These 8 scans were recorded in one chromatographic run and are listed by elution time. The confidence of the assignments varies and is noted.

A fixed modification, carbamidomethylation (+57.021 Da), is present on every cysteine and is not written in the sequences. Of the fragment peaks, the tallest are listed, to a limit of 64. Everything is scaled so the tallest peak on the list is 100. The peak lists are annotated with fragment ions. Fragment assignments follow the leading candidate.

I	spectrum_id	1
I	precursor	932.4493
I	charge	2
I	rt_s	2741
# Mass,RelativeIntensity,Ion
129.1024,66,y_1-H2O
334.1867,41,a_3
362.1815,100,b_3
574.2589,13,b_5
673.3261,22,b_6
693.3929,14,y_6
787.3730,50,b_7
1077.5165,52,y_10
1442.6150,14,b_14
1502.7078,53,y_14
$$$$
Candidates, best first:
1. (pyro)-QLHPDVNPGDDAAEKFK | 0.90
Mods: cyclisation to pyroglutamate on the N-terminus; Formula: C82H122N22O28; Bond coverage: 6 of 16

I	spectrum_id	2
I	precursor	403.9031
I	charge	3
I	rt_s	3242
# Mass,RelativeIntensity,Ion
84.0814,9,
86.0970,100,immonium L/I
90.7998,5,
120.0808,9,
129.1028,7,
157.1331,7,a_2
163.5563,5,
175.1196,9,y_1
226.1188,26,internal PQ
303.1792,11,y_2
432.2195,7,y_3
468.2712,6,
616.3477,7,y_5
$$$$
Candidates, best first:
1. IAPQLAALEQR | 0.90
Mods: none; Formula: C53H92N16O16; Bond coverage: 4 of 10

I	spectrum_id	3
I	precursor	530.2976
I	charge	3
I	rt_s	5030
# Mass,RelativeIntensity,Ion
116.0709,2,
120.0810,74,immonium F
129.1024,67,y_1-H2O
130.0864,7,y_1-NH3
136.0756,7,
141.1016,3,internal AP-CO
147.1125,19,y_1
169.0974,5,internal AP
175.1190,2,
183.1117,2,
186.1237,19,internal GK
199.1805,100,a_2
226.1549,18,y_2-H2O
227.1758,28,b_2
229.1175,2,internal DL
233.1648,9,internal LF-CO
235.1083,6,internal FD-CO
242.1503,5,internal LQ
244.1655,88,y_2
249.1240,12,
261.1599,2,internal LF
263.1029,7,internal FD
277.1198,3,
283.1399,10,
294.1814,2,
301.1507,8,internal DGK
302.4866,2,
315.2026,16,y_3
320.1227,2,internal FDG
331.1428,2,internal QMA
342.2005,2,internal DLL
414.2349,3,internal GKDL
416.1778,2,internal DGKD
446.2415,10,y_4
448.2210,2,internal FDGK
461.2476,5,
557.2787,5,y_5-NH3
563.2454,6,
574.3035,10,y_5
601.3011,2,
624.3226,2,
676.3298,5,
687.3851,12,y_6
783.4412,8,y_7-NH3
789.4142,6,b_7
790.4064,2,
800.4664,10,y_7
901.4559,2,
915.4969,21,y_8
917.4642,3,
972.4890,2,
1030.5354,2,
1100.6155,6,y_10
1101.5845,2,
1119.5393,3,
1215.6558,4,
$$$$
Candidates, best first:
1. ILFDGKDLLQMAPK | 0.99
Mods: none; Formula: C73H121N17O20S; Bond coverage: 10 of 13; Protein match: ABC transporter (MLI01_02760, A0A4Y4B0V5)

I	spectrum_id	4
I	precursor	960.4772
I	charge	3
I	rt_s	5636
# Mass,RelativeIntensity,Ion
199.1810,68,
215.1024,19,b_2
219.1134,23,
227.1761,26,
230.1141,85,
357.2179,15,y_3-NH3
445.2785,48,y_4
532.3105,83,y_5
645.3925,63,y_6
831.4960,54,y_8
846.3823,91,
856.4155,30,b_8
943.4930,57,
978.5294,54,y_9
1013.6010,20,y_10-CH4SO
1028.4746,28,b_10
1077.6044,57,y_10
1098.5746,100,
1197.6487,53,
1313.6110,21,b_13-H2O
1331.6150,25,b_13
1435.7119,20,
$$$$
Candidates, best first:
1. DVAEGREVGDTTTLADTAVM(ox)SVISAQVK | 0.90
Mods: oxidation on M20; Formula: C119H203N33O47S; Bond coverage: 10 of 27

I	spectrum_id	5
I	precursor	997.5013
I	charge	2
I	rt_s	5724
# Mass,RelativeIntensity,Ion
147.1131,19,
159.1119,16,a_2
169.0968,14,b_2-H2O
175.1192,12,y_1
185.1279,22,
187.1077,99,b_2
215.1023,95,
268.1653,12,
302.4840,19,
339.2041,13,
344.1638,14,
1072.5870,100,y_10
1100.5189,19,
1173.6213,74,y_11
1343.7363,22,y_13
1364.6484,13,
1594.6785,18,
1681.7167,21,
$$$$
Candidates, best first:
1. SVETSM(ox)GLTPLEGLVMGTR | 0.90
Mods: oxidation on M6; Formula: C83H144N22O30S2; Bond coverage: 5 of 18

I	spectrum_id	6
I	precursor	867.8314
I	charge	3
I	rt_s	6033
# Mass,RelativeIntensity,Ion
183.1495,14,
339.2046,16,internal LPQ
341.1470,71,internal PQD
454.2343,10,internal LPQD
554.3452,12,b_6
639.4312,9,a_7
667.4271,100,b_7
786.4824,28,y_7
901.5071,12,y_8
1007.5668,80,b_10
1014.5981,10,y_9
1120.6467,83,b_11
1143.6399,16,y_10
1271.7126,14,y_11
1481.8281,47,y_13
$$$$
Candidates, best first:
1. RGALGVLPQDLPLQELDAAIREVK | 0.90
Mods: none; Formula: C115H197N33O35; Bond coverage: 9 of 23

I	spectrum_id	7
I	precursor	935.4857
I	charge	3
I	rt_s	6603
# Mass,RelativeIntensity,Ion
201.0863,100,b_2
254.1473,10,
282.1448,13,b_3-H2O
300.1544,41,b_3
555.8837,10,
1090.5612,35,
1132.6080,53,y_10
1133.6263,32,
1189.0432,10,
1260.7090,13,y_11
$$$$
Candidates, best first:
1. EAVVDEAEGADIVM(ox)VKPAMAFLDVLR | 0.60
2. anything else | 0.40

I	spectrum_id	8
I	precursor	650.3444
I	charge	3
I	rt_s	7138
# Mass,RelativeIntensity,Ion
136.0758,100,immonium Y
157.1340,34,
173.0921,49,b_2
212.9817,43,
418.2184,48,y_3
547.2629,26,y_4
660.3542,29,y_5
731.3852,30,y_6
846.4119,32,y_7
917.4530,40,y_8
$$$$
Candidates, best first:
1. TAAITGAYVALADAIEWGR | 0.90
Mods: none; Formula: C88H137N23O27; Bond coverage: 7 of 18; Protein match: Ribonuclease PH (rph, A0AAJ6AQ57)

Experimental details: Organism(s): Microbacterium sp. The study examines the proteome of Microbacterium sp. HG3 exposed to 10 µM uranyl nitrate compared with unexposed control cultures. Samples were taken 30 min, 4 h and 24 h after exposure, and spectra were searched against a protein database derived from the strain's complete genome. The sample: strain: HG3. The protease here was trypsin. The experiment used Q Exactive HF as its mass spectrometer.